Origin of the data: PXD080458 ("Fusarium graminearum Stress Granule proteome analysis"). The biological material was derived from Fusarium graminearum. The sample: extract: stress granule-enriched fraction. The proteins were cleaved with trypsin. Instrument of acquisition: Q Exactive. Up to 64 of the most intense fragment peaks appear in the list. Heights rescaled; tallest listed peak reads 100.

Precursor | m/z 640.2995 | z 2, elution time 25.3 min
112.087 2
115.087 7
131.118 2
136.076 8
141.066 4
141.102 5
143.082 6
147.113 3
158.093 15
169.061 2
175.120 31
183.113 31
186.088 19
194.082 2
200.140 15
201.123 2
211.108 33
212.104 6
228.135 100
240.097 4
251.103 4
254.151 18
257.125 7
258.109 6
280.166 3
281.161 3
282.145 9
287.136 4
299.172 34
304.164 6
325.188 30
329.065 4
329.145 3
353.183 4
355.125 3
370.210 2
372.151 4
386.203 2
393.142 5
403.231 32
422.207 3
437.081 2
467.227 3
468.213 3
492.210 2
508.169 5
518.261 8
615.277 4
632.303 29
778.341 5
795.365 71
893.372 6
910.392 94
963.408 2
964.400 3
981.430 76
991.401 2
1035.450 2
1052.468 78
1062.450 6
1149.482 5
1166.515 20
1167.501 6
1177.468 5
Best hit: LNAADYNDVER
Confidence in the match: 99%
Precursor error: +0.3 ppm
Bonds covered: 10 of 10
Organism: Gibberella zeae
Precursor neutral mass: 1278.584 Da
Fragment ions: 175.120 is y1; 304.164 is y2; 403.231 is y3; 518.261 is y4; 632.303 is y5; 795.365 is y6; 910.392 is y7; 981.430 is y8; 1052.468 is y9; 1166.515 is y10; 228.135 is b2; 299.172 is b3; 370.210 is b4; 158.093 is y1-NH3; 287.136 is y2-NH3; 386.203 is y3-NH3; 615.277 is y5-NH3; 778.341 is y6-NH3; 893.372 is y7-NH3; 964.400 is y8-NH3; 1035.450 is y9-NH3; 1149.482 is y10-NH3; 211.108 is b2-NH3; 281.161 is b3-H2O; 282.145 is b3-NH3; 353.183 is b4-NH3; 467.227 is b5-H2O; 468.213 is b5-NH3; 200.140 is a2; 115.087 is internal AA-CO; 143.082 is internal AA; 186.088 is internal NA; 257.125 is internal NAA; 258.109 is internal AAD; 329.145 is internal NDV; 372.151 is internal NAAD; 393.142 is internal DYN; 492.210 is internal YNDV; 508.169 is internal DYND; 112.087 is immonium R-NH3; 136.076 is immonium Y